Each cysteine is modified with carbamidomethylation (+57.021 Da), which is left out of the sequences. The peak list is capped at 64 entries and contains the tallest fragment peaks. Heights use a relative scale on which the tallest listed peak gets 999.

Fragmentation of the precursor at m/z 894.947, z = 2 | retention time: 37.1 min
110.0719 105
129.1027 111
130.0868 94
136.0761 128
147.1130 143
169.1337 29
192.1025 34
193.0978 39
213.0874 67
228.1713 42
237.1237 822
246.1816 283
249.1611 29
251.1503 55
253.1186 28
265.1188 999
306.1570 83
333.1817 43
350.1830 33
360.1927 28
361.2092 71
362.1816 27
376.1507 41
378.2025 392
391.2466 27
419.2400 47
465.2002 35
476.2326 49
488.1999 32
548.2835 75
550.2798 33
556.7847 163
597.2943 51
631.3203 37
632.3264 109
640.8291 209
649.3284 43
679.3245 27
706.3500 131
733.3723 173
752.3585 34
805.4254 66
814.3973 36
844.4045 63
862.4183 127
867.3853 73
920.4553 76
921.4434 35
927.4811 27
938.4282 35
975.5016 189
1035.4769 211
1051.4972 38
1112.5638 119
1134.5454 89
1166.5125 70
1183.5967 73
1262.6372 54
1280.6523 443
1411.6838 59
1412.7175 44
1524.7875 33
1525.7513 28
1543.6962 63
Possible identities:
1. TYIMPAHLQ[Deamidated]TGVDDVK (very high, 99%)
Modified residues: deamidation on Q9
Bond coverage: 13 of 15
From protein: Phenylethanolamine N-methyltransferase (PNMT, P11086)
Location: 255-270
Species: Homo sapiens
Peak identities: Imm-H at 110.0719, y1-H2O at 129.1027, y1-NH3 at 130.0868, Imm-Y at 136.0761, y1 at 147.1130, y2-H2O at 228.1713, a2 at 237.1237, y2 at 246.1816, int. HL at 251.1503, b2 at 265.1188, int. PAH at 306.1570, b3-H2O at 360.1927, y3 at 361.2092, b3 at 378.2025, int. PAHL at 419.2400, y4 at 476.2326, int. PAHLQ[Deamidated] at 548.2835, y10++ at 556.7847, y6 at 632.3264, y12++ at 640.8291, int. PAHLQ[Deamidated]T at 649.3284, y13++ at 706.3500, y7 at 733.3723, b7 at 814.3973, y8-H2O at 844.4045, y8 at 862.4183, b8 at 927.4811, y9 at 975.5016, y10 at 1112.5638, y11 at 1183.5967, y12-H2O at 1262.6372, y12 at 1280.6523, y13 at 1411.6838, y14 at 1524.7875

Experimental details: Taxonomy: Homo sapiens. Digest: trypsin. Dissociation method: HCD.